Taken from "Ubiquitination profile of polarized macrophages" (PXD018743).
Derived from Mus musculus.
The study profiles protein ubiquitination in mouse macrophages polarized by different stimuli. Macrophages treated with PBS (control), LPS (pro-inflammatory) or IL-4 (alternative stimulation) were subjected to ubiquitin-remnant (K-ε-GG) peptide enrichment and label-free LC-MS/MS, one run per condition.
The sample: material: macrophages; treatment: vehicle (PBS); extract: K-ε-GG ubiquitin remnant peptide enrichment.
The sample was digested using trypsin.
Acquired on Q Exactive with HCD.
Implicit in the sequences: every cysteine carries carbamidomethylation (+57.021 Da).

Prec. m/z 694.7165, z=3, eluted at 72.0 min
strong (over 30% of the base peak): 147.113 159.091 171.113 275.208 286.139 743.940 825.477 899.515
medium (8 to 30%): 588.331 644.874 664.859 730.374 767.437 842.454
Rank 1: GLDFYVVLGRPGFSIADKK
Chance of being right: 0.90
Modified residues: none
Chemical formula: C98H152N24O26
Precursor mass error: -1.6 ppm
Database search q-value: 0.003
Protein: Large ribosomal subunit protein uL5 (Rpl11, Q9CXW4)
Observed mass: 2081.128 Da
Peak identities: 147.113: y1 | 275.208: y2 | 588.331: y11++ | 644.874: y12++ | 743.940: y14++ | 825.477: y15++ | 171.113: b2 | 286.139: b3